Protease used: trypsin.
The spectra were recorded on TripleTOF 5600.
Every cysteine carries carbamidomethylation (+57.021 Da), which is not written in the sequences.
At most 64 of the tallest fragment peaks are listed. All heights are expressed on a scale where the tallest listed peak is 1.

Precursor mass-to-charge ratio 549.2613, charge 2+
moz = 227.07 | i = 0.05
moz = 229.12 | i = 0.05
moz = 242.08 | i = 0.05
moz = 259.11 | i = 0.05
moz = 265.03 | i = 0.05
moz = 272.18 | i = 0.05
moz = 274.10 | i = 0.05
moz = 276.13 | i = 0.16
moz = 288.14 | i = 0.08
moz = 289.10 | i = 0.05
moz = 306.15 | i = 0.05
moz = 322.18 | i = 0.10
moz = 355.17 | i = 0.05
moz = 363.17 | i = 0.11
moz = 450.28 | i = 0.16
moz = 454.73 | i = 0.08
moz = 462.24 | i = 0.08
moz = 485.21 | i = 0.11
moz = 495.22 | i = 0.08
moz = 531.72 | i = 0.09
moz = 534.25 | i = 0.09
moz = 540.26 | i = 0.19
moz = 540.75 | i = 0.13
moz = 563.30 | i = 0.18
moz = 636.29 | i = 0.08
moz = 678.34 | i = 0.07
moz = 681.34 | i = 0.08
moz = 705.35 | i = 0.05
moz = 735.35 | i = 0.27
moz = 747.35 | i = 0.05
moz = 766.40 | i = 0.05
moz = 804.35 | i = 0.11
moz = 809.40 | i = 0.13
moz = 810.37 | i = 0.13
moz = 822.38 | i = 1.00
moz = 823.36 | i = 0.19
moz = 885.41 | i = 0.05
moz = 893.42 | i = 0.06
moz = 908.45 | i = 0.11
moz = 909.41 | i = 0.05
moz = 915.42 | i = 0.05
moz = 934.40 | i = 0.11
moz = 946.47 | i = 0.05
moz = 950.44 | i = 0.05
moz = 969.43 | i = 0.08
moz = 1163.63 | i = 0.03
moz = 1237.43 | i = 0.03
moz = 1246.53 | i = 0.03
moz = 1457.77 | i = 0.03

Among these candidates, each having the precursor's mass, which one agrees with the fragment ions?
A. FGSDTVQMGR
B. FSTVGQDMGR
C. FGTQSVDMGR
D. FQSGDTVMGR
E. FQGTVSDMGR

It is D, FQSGDTVMGR.

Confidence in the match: 90%
Explained peaks: [(363.17, "y3"), (462.24, "y4"), (563.30, "y5"), (678.34, "y6"), (735.35, "y7"), (822.38, "y8"), (950.44, "y9"), (276.13, "b2"), (804.35, "y8-H2O"), (259.11, "b2-NH3"), (540.26, "precursor-H2O(2+)"), (540.75, "precursor-NH3(2+)"), (288.14, "int. VMG")]